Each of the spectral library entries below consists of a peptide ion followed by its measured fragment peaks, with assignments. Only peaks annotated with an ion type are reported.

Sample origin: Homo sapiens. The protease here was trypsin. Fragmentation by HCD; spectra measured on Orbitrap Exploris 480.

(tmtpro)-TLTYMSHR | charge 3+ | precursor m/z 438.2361
110.0713/38.6 imm H
112.0870/4.7 imm R-17
136.0757/100.0 imm Y
156.5926/2.4 y2(2+)
157.1087/2.7 y1-18
158.0925/8.6 y1-17
175.1190/45.8 y1
197.1033/4.9 int SH-28
225.0981/13.7 int SH
295.1514/10.0 y2-17
305.2144/17.6 intact tag
312.1778/7.2 y2
378.2671/10.1 a1
382.1833/8.2 y3-17
399.2097/31.6 y3
406.2620/60.5 b1
491.3509/8.9 a2
501.3352/6.1 b2-18
512.2399/2.4 y4-18
513.2233/4.2 y4-17
519.3459/31.0 b2
530.2501/36.2 y4
592.3996/3.6 a3
602.3827/15.3 b3-18
620.3934/16.3 b3
676.2867/2.8 y5-17
693.3132/21.0 y5
794.3607/7.1 y6
Reliability: 99%

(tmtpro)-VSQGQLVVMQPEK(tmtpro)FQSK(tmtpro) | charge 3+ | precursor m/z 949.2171
120.0808/7.7 imm F
186.0874/23.7 int QG
216.0981/7.0 int SQ
299.1717/6.9 int GQL
305.2148/65.9 intact tag
376.2879/31.1 a1
401.1789/9.2 int SQGQ
404.2830/88.5 b1
451.3198/38.1 y1
473.3045/7.0 b2-18
491.3140/26.6 b2
538.3521/34.4 y2
591.3780/7.2 a3
601.3627/7.5 b3-18
619.3727/42.5 b3
649.3861/8.2 y3-17
666.4124/22.9 y3
676.3958/18.4 b4
736.4434/15.1 y7(2+)
776.4587/15.5 a5
804.4531/100.0 b5
806.4717/8.1 int PEK(tmtpro)F
813.4787/24.8 y4
889.5439/9.4 a6
917.5367/76.8 b6
934.5317/8.9 int PEK(tmtpro)FQ
999.5796/7.3 b7-17
1016.6059/65.3 b7
1021.5663/9.2 int PEK(tmtpro)FQS
1115.6744/34.7 b8
1245.7778/11.5 y5
1246.7107/15.9 b9
1374.7859/12.2 b10
1471.8773/41.3 y7
1730.9791/8.6 y9
Reliability: 99%

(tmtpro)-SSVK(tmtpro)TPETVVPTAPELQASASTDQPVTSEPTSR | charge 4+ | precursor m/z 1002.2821
175.1191/9.0 y1
181.0972/14.9 int TP-18
199.1079/11.0 int TP
227.1028/31.6 int PE
242.1503/7.9 int LQ
252.1345/11.6 int PTA-18
270.1447/7.1 int PTA
298.1403/5.6 int APE
340.1873/11.7 int PEL
392.2475/4.4 b1
443.2250/5.7 y4-17
460.2516/38.7 y4
468.2458/15.1 int PELQ
496.2406/12.3 int PTAPE
505.8280/5.7 b4(2+)
539.2834/6.3 int PELQA
556.3515/23.6 b5(2+)
589.2946/5.3 y5
669.3995/15.0 b7(2+)
676.3271/10.3 y6
710.9179/9.3 b8-18(2+)
719.9236/33.4 b8(2+)
760.4526/13.1 b9-18(2+)
769.4578/60.9 b9(2+)
777.3736/14.6 y7
809.9882/4.6 b10-18(2+)
818.9919/100.0 b10(2+)
876.4391/5.0 y8
909.0377/6.0 b12-18(2+)
918.0417/4.3 b12(2+)
944.5592/4.3 b13-18(2+)
953.5612/6.0 b13(2+)
955.4800/8.0 y9-18
973.4946/43.0 y9
1084.5303/5.6 y10-17
1101.5525/17.8 y10
1111.6941/7.8 b5
1216.5790/12.7 y11
1317.6292/5.8 y12
1404.6639/11.9 y13
1405.6636/13.9 y13+i
1475.7003/6.4 y14
1537.9119/4.8 b9
1562.7347/9.8 y15
1633.7748/4.1 y16
1636.9835/9.3 b10
Reliability: 99%